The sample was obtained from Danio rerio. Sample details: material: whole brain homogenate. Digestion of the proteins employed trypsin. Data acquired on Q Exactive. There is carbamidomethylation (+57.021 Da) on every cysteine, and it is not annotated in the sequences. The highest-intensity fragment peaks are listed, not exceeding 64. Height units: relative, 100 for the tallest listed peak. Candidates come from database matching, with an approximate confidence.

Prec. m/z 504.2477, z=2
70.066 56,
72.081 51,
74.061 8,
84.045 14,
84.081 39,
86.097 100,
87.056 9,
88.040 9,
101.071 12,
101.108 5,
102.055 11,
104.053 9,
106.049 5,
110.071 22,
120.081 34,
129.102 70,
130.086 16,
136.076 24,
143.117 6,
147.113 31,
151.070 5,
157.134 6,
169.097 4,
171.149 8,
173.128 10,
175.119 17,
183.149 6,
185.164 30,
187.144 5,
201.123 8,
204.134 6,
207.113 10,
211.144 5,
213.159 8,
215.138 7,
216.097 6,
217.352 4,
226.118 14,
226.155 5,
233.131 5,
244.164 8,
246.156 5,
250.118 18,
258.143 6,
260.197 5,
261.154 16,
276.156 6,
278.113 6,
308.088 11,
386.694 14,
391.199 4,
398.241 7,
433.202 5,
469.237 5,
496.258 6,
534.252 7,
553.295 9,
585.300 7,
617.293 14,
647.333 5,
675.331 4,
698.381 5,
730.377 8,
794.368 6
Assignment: NYLPPEM[Oxidation]K 0.95
Molecular formula: C45H70N10O14S
Theoretical neutral mass: 1006.4794 Da
Error: +1.5 ppm
Intensity explained: 51%
Bond coverage: 4 of 7
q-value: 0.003
Organism: Danio rerio
Observed mass: 1006.481 Da
Order not shown by the fragments: N1-Y2, E6-M7
Annotated peaks: 70.066 [immonium P]; 84.045 [immonium E-H2O]; 84.081 [immonium K-NH3]; 86.097 [immonium L/I]; 87.056 [a1]; 101.108 [immonium K]; 102.055 [immonium E]; 104.053 [immonium M]; 129.102 [y1-H2O]; 130.086 [y1-NH3]; 136.076 [immonium Y]; 147.113 [y1]; 250.118 [a2]; 278.113 [b2]; 391.199 [b3]; 553.295 [y5-CH4SO]; 585.300 [b5]; 617.293 [y5]; 730.377 [y6]